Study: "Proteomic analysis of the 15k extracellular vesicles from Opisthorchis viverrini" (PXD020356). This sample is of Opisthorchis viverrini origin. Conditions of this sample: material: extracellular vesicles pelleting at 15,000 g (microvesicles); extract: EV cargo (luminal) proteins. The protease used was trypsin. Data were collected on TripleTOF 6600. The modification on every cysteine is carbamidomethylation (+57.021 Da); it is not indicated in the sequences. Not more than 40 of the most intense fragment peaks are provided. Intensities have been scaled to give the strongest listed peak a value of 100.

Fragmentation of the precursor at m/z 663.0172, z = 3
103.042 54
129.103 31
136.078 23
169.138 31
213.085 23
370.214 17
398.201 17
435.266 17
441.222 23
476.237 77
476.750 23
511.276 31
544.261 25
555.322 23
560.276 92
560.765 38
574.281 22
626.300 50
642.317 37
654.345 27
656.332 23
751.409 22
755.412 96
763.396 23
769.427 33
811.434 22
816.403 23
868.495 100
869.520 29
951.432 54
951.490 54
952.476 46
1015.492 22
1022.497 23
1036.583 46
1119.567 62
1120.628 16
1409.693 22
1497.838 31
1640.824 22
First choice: VPSVCVLLPAPDIDAHQR, 90%
Modified residues: only the fixed ones | Formula: C87H143N25O26S | Calculated monoisotopic mass: 1986.0357 Da | Precursor error: -3.0 ppm | Share of listed intensity explained: 44% | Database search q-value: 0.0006 | Precursor neutral mass: 1986.030 Da
Peak identities:
- 511.276: y4
- 626.300: y5
- 476.237: y8++
- 1022.497: y9
- 1119.567: y10
- 560.276: y10++
- 642.317: b6
- 755.412: b7
- 868.495: b8
- 1036.583: b10
- 213.085: int. PD